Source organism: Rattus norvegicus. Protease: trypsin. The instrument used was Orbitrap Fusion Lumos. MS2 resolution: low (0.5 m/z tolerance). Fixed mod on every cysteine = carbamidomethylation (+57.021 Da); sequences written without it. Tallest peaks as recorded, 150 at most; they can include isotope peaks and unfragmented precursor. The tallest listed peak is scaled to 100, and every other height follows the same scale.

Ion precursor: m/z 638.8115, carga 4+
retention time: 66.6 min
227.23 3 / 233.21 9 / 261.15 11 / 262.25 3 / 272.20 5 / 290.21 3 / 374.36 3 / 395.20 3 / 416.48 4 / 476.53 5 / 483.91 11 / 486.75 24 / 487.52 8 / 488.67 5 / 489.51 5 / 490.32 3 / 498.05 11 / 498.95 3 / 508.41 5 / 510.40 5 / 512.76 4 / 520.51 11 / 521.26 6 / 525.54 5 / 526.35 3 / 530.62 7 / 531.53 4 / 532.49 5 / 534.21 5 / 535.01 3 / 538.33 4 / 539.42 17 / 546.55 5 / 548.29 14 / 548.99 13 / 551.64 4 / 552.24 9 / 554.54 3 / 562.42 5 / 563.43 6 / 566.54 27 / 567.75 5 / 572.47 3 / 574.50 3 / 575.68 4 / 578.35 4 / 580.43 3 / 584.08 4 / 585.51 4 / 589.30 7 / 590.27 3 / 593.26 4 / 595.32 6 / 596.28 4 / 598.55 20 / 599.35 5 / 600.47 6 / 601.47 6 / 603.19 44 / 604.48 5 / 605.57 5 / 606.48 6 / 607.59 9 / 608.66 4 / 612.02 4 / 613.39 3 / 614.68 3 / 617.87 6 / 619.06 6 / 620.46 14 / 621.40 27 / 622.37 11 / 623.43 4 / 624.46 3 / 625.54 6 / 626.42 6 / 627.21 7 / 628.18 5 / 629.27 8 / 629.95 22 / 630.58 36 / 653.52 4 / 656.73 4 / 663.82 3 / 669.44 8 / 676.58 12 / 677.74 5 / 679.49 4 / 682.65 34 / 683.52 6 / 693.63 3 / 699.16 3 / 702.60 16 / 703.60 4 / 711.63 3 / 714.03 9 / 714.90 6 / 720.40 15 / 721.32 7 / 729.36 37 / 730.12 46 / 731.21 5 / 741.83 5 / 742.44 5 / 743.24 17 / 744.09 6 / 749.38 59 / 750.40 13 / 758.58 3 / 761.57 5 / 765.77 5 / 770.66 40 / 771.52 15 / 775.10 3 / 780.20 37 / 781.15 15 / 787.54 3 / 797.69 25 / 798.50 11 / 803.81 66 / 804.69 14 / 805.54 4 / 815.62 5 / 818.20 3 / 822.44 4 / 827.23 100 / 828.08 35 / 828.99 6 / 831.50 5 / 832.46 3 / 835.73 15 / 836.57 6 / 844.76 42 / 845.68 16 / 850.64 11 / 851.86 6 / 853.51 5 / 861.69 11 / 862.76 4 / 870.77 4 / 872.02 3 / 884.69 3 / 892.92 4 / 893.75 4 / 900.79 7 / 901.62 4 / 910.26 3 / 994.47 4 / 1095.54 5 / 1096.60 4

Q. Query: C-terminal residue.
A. Arginine, i.e. R.

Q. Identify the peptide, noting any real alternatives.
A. GSYSLSHVYTPNDIHMVLEYAR
Estimated probability: 98%
Runners-up: none

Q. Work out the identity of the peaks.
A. b4 at 395.20; y12+++ at 486.75; b9++ at 498.05; y13+++ at 520.51; y4 at 538.33; b10++ at 548.29; y9++ at 566.54; b6 at 595.32; y17+++ at 682.65; y18+++ or y12-H2O++ at 720.40; y12++ at 729.36; y19+++ at 749.38; y13++ at 780.20; y20+++ at 803.81; b8 at 831.50; b8 isotope at 832.46; y14++ at 861.69; b9 at 994.47; b10 at 1095.54; b10 isotope at 1096.60

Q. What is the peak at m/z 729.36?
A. The peak at m/z 729.36 comes from y12++, that is, the last 12 residues (PNDIHMVLEYAR), charge 2+.

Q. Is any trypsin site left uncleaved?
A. No.